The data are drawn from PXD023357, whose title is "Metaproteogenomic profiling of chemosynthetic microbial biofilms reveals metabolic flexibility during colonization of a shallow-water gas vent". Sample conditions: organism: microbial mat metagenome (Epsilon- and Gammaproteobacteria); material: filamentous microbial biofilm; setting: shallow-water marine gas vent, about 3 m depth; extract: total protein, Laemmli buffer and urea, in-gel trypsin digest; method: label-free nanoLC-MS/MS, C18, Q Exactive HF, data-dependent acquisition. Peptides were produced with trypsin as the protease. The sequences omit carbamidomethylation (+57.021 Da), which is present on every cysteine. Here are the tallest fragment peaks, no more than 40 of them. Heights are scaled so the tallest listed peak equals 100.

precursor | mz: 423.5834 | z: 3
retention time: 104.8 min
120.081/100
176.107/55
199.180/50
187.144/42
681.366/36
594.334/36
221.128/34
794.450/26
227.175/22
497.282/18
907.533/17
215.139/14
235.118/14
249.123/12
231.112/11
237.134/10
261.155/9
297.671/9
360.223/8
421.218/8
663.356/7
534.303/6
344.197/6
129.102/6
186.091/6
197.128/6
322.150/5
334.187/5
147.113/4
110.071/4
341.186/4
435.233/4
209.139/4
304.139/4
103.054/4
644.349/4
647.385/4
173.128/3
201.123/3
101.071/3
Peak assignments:
m/z 147.113: y1
m/z 261.155: y2
m/z 360.223: y3
m/z 497.282: y4
m/z 594.334: y5
m/z 297.671: y5^2+
m/z 681.366: y6
m/z 341.186: y6^2+
m/z 794.450: y7
m/z 907.533: y8
m/z 249.123: b2
m/z 129.102: y1-18
m/z 663.356: y6-18
m/z 231.112: b2-18
m/z 344.197: b3-18
m/z 221.128: a2
m/z 173.128: int(IS-28)
m/z 187.144: int(TI-28)
m/z 197.128: int(TI-18)
m/z 199.180: int(IL-28)
m/z 201.123: int(IS)
m/z 209.139: int(HV-28)
m/z 215.139: int(TI)
m/z 227.175: int(IL)
m/z 235.118: int(PH)
m/z 237.134: int(HV)
m/z 304.139: int(SPH-18)
m/z 322.150: int(SPH)
m/z 334.187: int(PHV)
m/z 421.218: int(SPHV)
m/z 435.233: int(ISPH)
m/z 110.071: Imm-H
m/z 120.081: Imm-F
Best hit: FTILISPHVNK
P(correct): 99%
Modifications: none
Formula: C60H97N15O15
Calculated monoisotopic mass: 1267.7289 Da
Bonds covered: 9 of 10
Stretches of unproven order: F1-T2